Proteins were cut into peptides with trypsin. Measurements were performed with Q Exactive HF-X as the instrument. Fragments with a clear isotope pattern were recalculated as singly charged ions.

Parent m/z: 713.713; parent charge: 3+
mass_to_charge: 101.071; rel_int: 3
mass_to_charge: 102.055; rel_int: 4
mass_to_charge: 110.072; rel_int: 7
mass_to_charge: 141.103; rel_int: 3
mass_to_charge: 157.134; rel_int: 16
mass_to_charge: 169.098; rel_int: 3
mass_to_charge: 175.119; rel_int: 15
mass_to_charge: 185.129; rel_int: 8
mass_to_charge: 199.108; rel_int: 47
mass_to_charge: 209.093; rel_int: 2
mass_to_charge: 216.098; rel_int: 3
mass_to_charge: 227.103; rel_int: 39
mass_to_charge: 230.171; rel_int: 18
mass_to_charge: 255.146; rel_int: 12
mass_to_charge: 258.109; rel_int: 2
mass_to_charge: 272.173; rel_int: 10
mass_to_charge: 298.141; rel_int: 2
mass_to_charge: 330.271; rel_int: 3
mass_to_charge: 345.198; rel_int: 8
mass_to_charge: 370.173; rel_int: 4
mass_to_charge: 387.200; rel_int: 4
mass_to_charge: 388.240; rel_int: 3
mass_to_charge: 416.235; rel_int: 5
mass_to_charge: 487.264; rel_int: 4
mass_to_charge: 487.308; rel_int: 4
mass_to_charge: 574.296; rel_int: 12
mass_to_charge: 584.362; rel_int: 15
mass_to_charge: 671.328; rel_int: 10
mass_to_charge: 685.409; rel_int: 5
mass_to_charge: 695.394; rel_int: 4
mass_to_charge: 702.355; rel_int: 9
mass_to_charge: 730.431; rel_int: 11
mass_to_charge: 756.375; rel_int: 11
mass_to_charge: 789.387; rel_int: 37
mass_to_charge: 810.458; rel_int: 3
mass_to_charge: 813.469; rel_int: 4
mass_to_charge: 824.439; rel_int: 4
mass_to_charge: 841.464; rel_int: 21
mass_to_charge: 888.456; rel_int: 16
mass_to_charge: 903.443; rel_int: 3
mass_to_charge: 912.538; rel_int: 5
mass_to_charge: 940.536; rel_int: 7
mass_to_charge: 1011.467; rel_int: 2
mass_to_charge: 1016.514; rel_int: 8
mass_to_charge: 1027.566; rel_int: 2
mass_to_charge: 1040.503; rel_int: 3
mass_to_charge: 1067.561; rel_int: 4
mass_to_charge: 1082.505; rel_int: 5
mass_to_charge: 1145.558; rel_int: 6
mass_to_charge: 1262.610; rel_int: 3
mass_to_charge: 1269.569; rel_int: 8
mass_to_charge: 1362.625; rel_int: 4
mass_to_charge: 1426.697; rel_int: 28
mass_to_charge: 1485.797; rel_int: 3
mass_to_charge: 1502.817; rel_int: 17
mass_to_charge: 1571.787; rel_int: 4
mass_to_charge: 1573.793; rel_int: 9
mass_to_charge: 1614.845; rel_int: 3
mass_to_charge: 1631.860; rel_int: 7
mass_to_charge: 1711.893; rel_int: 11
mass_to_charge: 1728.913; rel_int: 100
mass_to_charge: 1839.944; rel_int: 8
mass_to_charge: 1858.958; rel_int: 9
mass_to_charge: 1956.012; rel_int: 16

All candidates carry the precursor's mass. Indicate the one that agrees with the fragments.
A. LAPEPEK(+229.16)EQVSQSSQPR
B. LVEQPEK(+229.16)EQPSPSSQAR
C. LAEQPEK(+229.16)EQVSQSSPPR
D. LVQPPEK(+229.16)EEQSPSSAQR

The answer is A. Matches (b and y ions) = 13 for A, 1 for B, 3 for C and 1 for D.

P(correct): 99%
Interpreted peaks: 1728.913 = y13, 199.108 = int(PE-CO), 227.103 = int(PE), 789.387 = y7, 841.464 = int(PEK(+229.16)EQ), 230.171 = whole tag, 1502.817 = y11, 157.134 = a2, 888.456 = y8, 584.362 = int(PEK(+229.16)), 175.119 = y1, 574.296 = y5, 255.146 = y2-NH3, 1711.893 = y13-NH3, 272.173 = y2, 702.355 = y6, 1839.944 = y14-H2O, 1016.514 = y9, 185.129 = b2, 1631.860 = y12, 940.536 = int(PEK(+229.16)EQV), 1145.558 = y10, 487.308 = int(EK(+229.16)), 487.264 = y4, 102.055 = E immonium, 1614.845 = y12-NH3, 169.098 = int(AP), 216.098 = int(SQ), 1485.797 = y11-NH3, 101.071 = Q immonium, 810.458 = int(PEPEK(+229.16)), 141.103 = int(AP-CO), 209.093 = int(PE-H2O), 298.141 = int(APE), 258.109 = int(EQ)